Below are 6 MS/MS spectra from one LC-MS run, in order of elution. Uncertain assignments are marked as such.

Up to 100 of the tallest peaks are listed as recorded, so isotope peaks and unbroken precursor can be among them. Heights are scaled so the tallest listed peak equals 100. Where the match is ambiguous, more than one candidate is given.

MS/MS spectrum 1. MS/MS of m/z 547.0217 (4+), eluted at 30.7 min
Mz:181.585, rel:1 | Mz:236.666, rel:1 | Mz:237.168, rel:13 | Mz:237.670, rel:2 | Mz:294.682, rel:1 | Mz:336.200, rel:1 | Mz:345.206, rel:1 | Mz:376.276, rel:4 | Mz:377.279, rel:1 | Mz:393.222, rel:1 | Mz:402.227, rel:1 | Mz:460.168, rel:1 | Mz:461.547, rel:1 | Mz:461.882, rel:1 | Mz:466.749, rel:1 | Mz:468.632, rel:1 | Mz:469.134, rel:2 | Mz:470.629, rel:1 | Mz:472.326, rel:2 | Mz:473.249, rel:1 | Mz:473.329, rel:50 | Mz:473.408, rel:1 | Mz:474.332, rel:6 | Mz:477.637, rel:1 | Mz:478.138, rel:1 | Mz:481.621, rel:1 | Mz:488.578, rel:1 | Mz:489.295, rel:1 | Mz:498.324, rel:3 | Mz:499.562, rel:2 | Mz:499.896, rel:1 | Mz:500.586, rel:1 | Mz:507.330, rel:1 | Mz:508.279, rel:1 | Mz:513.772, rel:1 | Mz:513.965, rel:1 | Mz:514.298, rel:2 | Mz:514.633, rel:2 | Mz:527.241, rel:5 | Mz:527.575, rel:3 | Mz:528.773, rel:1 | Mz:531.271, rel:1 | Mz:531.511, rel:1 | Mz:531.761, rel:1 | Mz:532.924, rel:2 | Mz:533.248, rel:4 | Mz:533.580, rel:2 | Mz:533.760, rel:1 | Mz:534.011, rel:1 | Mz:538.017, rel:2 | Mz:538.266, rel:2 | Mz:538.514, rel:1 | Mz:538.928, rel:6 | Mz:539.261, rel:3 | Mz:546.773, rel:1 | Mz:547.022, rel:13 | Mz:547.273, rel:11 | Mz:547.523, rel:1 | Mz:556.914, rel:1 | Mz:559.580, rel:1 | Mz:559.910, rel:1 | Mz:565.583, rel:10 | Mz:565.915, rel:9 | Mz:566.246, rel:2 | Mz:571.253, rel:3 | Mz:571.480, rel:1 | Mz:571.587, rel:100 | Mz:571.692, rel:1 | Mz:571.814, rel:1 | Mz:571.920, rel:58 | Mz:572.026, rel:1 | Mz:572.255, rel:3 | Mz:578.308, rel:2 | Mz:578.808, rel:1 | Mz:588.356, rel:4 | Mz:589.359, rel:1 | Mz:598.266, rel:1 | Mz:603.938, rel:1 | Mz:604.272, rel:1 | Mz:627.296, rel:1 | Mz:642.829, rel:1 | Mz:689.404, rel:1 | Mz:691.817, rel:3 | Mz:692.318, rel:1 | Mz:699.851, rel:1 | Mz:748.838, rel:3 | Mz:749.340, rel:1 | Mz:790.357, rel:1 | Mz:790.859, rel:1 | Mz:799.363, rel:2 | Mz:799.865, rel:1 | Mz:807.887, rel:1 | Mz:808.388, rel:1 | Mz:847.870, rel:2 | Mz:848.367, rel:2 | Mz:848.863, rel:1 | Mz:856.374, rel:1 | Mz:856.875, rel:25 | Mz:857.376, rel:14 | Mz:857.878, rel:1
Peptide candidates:
  (+229.16)-RDRSENS(+79.97)VENTDPK(+229.16) (confidence 60%)
  (+229.16)-RDRS(+79.97)ENSVENTDPK(+229.16) (confidence 30%)
Assignments for the first candidate: [(237.168, "y2(2+)"), (237.670, "y2(2+) isotope"), (294.682, "y3(2+)"), (336.200, "y4-H2O(2+)"), (345.206, "y4(2+)"), (376.276, "y1"), (377.279, "y1 isotope"), (393.222, "y5-H2O(2+)"), (402.227, "y5(2+)"), (460.168, "ENTD internal"), (461.547, "b9(3+)"), (461.882, "b9(3+) isotope"), (466.749, "y6(2+)"), (473.329, "y2"), (474.332, "y2 isotope"), (499.562, "b10(3+)"), (499.896, "b10(3+) isotope"), (528.773, "b7-H3PO4(2+)"), (533.248, "b11(3+)"), (533.580, "b11(3+) isotope"), (547.022, "precursor(4+)"), (547.273, "precursor(4+) isotope"), (547.523, "precursor(4+) 2nd isotope"), (571.587, "b12(3+)"), (571.920, "b12(3+) isotope"), (572.255, "b12(3+) 2nd isotope"), (578.308, "b8-H3PO4(2+)"), (578.808, "b8-H3PO4(2+) isotope"), (588.356, "y3"), (589.359, "y3 isotope"), (603.938, "b13(3+)"), (604.272, "b13(3+) isotope"), (627.296, "b8(2+)"), (642.829, "b9-H3PO4(2+)"), (689.404, "y4"), (691.817, "b9(2+)"), (692.318, "b9(2+) isotope"), (699.851, "b10-H3PO4(2+)"), (748.838, "b10(2+)"), (749.340, "b10(2+) isotope"), (790.357, "b11-H2O(2+)"), (790.859, "b11-H2O(2+) isotope"), (799.363, "b11(2+)"), (799.865, "b11(2+) isotope"), (807.887, "b12-H3PO4(2+)"), (808.388, "b12-H3PO4(2+) isotope"), (847.870, "b12-H2O(2+)"), (848.367, "b12-H2O(2+) isotope"), (848.863, "b12-H2O(2+) 2nd isotope"), (856.875, "b12(2+)"), (857.376, "b12(2+) isotope"), (857.878, "b12(2+) 2nd isotope")]

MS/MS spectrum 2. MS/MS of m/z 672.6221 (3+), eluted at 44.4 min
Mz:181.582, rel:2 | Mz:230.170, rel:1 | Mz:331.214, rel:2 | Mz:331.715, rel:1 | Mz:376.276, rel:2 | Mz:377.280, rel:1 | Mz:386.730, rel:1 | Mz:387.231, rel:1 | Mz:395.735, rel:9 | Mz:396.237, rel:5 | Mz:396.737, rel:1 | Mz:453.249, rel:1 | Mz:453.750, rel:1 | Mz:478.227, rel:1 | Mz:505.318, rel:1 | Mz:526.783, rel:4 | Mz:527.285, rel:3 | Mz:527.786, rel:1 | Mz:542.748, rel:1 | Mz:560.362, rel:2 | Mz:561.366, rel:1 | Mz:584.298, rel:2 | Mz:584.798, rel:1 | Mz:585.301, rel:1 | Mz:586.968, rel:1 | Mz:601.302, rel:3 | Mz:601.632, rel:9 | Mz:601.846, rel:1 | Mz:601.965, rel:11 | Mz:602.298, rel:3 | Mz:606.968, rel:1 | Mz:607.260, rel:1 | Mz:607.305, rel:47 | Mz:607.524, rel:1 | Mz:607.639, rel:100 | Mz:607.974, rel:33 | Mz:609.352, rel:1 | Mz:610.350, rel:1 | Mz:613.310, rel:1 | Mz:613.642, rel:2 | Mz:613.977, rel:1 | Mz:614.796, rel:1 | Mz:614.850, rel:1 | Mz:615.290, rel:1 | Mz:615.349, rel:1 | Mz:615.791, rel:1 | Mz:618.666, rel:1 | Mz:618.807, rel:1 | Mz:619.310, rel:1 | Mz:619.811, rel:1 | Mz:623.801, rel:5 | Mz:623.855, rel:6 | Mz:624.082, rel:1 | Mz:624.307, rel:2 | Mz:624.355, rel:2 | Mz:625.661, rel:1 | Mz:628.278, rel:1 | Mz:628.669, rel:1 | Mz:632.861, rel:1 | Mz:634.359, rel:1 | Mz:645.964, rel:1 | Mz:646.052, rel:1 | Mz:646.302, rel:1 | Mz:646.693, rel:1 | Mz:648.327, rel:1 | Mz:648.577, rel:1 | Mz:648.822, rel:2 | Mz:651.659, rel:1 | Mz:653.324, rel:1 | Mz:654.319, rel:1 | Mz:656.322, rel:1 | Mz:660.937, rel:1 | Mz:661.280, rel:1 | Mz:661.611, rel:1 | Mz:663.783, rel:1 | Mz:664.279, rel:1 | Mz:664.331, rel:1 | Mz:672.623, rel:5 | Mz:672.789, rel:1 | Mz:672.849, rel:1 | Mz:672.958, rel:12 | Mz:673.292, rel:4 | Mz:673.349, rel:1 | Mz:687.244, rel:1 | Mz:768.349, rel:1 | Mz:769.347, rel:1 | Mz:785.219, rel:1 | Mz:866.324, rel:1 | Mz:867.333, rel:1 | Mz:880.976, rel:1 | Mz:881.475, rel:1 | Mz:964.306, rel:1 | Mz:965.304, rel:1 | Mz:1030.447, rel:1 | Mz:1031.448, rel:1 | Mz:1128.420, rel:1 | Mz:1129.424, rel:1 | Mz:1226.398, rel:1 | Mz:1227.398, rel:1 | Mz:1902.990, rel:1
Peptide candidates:
  (+229.16)-GNNS(+79.97)S(+79.97)DFDEREK(+229.16) (confidence 90%)
Elemental formula: C71[13C]8H126N20[15N]2O35P2
Explained intensity: 14%
Assignments: [(230.170, "tag ion"), (331.214, "y3(2+)"), (331.715, "y3(2+) isotope"), (376.276, "y1"), (377.280, "y1 isotope"), (386.730, "y4-H2O(2+)"), (387.231, "y4-H2O(2+) isotope"), (395.735, "y4(2+)"), (396.237, "y4(2+) isotope"), (396.737, "y4(2+) 2nd isotope"), (453.249, "y5(2+)"), (453.750, "y5(2+) isotope"), (505.318, "y2"), (526.783, "y6(2+)"), (527.285, "y6(2+) isotope"), (527.786, "y6(2+) 2nd isotope"), (584.298, "y7(2+)"), (584.798, "y7(2+) isotope"), (585.301, "y7(2+) 2nd isotope"), (618.807, "y8-H3PO4(2+)"), (672.623, "precursor(3+)"), (866.324, "b6-H3PO4"), (867.333, "b6-H3PO4 isotope"), (964.306, "b6"), (965.304, "b6 isotope"), (1128.420, "b8-H3PO4"), (1129.424, "b8-H3PO4 isotope"), (1226.398, "b8"), (1227.398, "b8 isotope")]

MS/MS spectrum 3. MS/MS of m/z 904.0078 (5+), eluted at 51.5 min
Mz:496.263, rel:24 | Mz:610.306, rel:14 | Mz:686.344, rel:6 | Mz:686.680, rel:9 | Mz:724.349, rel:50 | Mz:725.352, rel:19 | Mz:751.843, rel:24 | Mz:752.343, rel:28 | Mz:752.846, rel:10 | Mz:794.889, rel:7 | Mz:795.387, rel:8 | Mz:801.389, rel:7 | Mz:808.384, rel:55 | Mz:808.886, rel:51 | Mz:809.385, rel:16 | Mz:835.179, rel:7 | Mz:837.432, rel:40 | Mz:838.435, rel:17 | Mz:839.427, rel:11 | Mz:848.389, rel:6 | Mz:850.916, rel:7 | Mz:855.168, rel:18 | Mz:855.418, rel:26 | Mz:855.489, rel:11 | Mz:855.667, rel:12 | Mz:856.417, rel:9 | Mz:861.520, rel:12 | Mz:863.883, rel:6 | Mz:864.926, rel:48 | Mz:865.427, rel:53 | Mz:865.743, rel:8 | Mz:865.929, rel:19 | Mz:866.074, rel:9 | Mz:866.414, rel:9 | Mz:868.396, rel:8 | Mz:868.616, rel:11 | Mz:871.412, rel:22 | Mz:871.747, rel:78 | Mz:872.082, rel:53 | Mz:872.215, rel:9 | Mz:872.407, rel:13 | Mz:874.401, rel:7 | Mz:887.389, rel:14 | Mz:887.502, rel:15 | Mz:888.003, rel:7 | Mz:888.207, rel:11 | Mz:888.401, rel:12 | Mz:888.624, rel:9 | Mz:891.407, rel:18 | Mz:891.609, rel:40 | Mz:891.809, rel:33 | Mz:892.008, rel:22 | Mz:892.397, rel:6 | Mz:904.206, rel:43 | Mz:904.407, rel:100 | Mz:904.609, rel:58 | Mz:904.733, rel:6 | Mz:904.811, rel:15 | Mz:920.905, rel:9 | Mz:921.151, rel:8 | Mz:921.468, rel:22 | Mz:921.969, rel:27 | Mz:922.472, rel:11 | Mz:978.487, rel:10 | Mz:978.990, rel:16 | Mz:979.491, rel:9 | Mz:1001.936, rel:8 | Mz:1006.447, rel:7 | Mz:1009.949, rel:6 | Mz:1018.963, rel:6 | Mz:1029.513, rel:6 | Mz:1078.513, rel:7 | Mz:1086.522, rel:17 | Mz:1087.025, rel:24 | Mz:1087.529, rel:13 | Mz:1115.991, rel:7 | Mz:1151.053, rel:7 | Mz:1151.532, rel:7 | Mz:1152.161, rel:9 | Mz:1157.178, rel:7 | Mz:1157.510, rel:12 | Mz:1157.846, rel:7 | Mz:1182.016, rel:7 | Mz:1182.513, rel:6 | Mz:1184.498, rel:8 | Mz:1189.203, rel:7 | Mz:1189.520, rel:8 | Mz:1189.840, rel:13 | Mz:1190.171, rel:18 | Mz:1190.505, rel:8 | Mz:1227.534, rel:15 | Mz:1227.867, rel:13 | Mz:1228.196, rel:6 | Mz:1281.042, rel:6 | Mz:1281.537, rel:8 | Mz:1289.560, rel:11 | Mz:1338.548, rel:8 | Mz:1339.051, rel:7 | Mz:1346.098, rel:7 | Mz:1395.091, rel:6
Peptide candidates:
  (+229.16)-NESNTNDRNNNIILNTDQTNS(+79.97)EHNNM(+15.99)ENIINNPSHR (confidence 80%)
  (+229.16)-NESNTNDRNNNIILNTDQT(+79.97)NSEHNNM(+15.99)ENIINNPSHR (confidence 10%)
Assignments for the first candidate: [(496.263, "y4"), (610.306, "y5"), (724.349, "y6"), (725.352, "y6 isotope"), (751.843, "b11(2+)"), (752.343, "b11(2+) isotope"), (752.846, "b11(2+) 2nd isotope"), (808.384, "b12(2+)"), (808.886, "b12(2+) isotope"), (809.385, "b12(2+) 2nd isotope"), (837.432, "y7"), (838.435, "y7 isotope"), (864.926, "b13(2+)"), (865.427, "b13(2+) isotope"), (865.929, "b13(2+) 2nd isotope"), (871.412, "b6-H2O"), (921.468, "b14(2+)"), (921.969, "b14(2+) isotope"), (922.472, "b14(2+) 2nd isotope"), (978.487, "b15(2+)"), (978.990, "b15(2+) isotope"), (979.491, "b15(2+) 2nd isotope"), (1086.522, "b17(2+)"), (1087.025, "b17(2+) isotope"), (1087.529, "b17(2+) 2nd isotope")]

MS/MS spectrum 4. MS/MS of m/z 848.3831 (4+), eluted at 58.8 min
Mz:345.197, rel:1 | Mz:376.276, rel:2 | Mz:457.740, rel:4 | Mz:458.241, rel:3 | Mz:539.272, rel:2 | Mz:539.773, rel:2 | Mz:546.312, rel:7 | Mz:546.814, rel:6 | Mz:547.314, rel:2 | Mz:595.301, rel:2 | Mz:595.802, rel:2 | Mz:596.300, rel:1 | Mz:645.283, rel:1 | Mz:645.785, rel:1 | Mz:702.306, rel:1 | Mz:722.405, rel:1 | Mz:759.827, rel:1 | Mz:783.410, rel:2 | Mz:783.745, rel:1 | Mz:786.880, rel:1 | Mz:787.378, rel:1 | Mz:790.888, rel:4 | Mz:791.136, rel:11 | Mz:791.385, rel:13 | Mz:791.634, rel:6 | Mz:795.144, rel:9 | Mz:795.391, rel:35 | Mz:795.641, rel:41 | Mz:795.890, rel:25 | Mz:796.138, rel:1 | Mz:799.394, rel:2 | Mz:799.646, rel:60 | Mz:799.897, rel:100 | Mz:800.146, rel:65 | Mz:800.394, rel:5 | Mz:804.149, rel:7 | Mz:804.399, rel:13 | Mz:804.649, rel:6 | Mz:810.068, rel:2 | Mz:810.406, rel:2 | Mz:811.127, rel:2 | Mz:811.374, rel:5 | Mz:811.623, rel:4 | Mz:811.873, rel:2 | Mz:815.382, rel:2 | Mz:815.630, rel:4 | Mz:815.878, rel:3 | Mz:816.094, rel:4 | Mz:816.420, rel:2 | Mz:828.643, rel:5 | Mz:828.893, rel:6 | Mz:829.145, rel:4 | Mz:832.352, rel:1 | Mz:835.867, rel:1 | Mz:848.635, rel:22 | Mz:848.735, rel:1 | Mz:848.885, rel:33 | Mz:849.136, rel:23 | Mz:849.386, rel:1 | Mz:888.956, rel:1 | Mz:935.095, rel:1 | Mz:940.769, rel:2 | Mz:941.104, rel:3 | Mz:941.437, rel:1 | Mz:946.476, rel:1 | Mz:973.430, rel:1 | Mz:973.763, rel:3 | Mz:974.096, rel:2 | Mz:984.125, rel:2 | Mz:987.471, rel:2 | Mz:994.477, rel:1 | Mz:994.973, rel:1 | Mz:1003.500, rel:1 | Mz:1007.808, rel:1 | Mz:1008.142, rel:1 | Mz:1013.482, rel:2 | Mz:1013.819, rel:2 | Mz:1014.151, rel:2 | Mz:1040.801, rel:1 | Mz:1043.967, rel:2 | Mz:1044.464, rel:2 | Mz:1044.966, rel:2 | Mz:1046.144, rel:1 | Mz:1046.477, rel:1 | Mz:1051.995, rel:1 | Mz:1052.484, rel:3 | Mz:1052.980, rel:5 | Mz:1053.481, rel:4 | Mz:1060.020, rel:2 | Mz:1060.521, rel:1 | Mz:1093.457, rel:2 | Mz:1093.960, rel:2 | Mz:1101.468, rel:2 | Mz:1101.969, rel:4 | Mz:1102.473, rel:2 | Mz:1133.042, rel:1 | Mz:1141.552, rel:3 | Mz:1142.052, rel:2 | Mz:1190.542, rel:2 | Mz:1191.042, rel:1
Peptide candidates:
  (+229.16)-DMVRNS(+79.97)YNNNNNNNIDVNRYNS(+79.97)K(+229.16) (confidence 90%)
Elemental formula: C127[13C]8H216N42[15N]2O52P2S
Explained intensity: 10%
Assignments: [(345.197, "b1"), (376.276, "y1"), (457.740, "b6-H3PO4(2+)"), (458.241, "b6-H3PO4(2+) isotope"), (539.272, "b7-H3PO4(2+)"), (539.773, "b7-H3PO4(2+) isotope"), (546.312, "y7-H3PO4(2+)"), (546.814, "y7-H3PO4(2+) isotope"), (547.314, "y7-H3PO4(2+) 2nd isotope"), (595.301, "y7(2+)"), (595.802, "y7(2+) isotope"), (596.300, "y7(2+) 2nd isotope"), (645.283, "b8(2+)"), (645.785, "b8(2+) isotope"), (702.306, "b9(2+)"), (722.405, "y4-H3PO4"), (994.477, "y14(2+)"), (994.973, "y14(2+) isotope"), (1043.967, "b15(2+)"), (1044.464, "b15(2+) isotope"), (1044.966, "b15(2+) 2nd isotope"), (1052.484, "b16-H3PO4(2+)"), (1052.980, "b16-H3PO4(2+) isotope"), (1053.481, "b16-H3PO4(2+) 2nd isotope"), (1101.468, "b16(2+)"), (1101.969, "b16(2+) isotope"), (1102.473, "b16(2+) 2nd isotope")]

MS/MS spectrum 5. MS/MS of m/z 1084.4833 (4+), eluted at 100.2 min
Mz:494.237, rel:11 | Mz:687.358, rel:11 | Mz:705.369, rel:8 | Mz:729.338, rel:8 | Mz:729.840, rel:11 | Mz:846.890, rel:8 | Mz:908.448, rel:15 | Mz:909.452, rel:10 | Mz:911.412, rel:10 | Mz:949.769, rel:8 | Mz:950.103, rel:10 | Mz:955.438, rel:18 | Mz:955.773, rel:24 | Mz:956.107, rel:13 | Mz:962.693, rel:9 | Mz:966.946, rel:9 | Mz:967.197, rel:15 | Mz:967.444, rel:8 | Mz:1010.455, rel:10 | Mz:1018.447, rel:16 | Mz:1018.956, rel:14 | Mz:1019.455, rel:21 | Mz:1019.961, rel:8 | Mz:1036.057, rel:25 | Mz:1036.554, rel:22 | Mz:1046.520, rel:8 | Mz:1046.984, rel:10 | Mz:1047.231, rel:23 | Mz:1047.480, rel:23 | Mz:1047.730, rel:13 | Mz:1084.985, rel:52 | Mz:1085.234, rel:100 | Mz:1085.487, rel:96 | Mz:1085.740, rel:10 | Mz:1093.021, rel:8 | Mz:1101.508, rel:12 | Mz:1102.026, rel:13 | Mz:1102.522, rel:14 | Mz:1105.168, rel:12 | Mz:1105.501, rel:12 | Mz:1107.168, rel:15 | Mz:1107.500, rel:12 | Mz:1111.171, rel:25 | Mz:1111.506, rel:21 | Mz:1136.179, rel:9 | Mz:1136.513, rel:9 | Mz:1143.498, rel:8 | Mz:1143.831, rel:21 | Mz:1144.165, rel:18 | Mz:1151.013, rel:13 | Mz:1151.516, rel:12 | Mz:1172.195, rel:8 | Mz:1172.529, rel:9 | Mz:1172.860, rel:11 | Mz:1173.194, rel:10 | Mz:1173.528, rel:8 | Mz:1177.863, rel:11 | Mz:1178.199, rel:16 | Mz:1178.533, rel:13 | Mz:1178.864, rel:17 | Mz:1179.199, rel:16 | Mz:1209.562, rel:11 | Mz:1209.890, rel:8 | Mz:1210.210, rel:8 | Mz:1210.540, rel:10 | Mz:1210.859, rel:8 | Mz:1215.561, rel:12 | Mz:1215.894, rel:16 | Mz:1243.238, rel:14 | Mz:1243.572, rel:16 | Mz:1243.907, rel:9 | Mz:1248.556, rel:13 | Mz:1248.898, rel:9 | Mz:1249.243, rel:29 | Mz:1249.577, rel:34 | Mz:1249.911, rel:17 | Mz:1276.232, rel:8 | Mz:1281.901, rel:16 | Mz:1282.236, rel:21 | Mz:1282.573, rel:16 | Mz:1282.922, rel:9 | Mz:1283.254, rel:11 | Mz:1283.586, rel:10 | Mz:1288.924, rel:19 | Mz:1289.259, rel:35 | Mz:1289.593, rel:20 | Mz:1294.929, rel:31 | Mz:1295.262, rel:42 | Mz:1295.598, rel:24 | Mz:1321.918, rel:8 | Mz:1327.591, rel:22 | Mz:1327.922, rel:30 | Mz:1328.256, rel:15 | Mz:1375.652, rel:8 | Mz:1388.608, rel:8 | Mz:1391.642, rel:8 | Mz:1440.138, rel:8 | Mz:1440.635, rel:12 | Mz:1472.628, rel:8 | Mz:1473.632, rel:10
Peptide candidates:
  (+42.01)-SNIHTLAEYRDDYAENTPFNRTPDYYQSQSS(+79.97)FVQR (confidence 75%)
  (+42.01)-SNIHTLAEYRDDYAENTPFNRTPDYYQSQS(+79.97)SFVQR (confidence 10%)
Assignments for the first candidate: [(494.237, "b4"), (705.369, "y6-H3PO4"), (729.338, "b12(2+)"), (729.840, "b12(2+) isotope"), (908.448, "b8"), (909.452, "b8 isotope"), (1018.447, "y8"), (1019.455, "y16-H2O(2+)"), (1019.961, "y16-H2O(2+) isotope"), (1472.628, "y11"), (1473.632, "y11 isotope")]

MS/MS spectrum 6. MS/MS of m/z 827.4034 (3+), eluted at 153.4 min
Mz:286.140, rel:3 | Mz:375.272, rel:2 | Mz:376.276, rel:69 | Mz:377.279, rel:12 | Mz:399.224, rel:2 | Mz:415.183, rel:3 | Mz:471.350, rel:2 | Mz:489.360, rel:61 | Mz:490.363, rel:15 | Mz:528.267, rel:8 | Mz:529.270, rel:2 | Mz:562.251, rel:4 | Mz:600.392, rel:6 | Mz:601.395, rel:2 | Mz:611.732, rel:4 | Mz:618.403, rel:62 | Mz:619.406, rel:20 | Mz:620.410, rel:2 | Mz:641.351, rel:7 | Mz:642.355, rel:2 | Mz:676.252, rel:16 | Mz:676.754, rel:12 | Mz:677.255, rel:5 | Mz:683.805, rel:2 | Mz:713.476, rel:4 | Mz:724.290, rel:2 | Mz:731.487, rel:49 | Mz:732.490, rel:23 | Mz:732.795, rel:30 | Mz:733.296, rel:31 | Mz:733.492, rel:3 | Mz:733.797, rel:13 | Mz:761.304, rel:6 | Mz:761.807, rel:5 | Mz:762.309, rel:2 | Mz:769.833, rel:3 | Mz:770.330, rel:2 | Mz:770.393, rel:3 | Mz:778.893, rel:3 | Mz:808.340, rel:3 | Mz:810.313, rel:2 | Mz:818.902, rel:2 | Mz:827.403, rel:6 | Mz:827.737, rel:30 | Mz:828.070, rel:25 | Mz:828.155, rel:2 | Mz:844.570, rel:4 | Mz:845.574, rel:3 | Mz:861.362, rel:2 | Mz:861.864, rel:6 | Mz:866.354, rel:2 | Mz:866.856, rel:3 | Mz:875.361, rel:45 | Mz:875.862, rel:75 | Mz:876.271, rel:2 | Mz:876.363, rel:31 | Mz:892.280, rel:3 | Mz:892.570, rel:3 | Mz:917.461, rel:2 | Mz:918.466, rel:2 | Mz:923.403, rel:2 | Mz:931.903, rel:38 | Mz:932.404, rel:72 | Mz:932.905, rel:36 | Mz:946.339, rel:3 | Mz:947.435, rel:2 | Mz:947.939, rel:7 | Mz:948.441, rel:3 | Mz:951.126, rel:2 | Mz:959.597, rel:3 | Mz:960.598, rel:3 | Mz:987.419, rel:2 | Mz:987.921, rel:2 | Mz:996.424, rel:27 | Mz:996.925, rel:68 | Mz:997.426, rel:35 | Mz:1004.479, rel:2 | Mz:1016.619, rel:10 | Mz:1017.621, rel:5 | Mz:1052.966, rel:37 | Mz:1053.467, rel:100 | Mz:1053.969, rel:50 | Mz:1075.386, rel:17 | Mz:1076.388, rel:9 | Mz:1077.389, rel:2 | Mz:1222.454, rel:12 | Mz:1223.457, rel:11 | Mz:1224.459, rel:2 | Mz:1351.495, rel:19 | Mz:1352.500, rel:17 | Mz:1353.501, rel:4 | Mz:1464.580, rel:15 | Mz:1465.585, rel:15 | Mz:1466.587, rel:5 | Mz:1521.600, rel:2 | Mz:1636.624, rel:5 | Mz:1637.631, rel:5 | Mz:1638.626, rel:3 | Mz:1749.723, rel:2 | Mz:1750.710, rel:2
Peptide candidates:
  (+229.16)-M(+15.99)TGS(+79.97)DEEFEIGDILEIK(+229.16) (confidence 85%)
  (+229.16)-M(+15.99)T(+79.97)GSDEEFEIGDILEIK(+229.16) (confidence 15%)
Elemental formula: C99[13C]8H173N20[15N]2O40PS
Explained intensity: 37%
Assignments for the first candidate: [(286.140, "IGD internal"), (376.276, "y1"), (377.279, "y1 isotope"), (399.224, "IGDI internal"), (415.183, "EIGD internal"), (471.350, "y2-H2O"), (489.360, "y2"), (490.363, "y2 isotope"), (600.392, "y3-H2O"), (601.395, "y3-H2O isotope"), (618.403, "y3"), (619.406, "y3 isotope"), (620.410, "y3 2nd isotope"), (713.476, "y4-H2O"), (731.487, "y4"), (732.490, "y4 isotope"), (733.492, "y4 2nd isotope"), (827.403, "precursor(3+)"), (844.570, "y5"), (845.574, "y5 isotope"), (946.339, "b6"), (959.597, "y6"), (960.598, "y6 isotope"), (1016.619, "y7"), (1017.621, "y7 isotope"), (1075.386, "b7"), (1076.388, "b7 isotope"), (1077.389, "b7 2nd isotope"), (1222.454, "b8"), (1223.457, "b8 isotope"), (1224.459, "b8 2nd isotope"), (1351.495, "b9"), (1352.500, "b9 isotope"), (1353.501, "b9 2nd isotope"), (1464.580, "b10"), (1465.585, "b10 isotope"), (1466.587, "b10 2nd isotope"), (1521.600, "b11"), (1636.624, "b12"), (1637.631, "b12 isotope"), (1638.626, "b12 2nd isotope"), (1749.723, "b13")]

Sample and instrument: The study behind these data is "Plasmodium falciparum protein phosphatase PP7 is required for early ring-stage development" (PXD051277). Sampled organism(s): Plasmodium falciparum 3D7. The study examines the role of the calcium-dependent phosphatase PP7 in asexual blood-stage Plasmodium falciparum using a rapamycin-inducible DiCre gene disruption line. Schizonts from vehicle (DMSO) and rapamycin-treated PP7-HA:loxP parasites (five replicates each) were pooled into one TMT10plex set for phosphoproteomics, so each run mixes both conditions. Sample conditions: strain: 3D7 DiCre PP7-HA:loxP; material: schizonts (saponin-lysed parasite pellet); medium: RPMI 1640 with Albumax II in human erythrocytes; extract: SMOAC phosphopeptide enrichment, basic reversed-phase fractionation; tmt channels: vehicle (DMSO) vs rapamycin-induced PP7 disruption, 5 each; fraction: fraction 4. Proteins were digested with trypsin. Instrument = Orbitrap Eclipse; fragmentation = CID.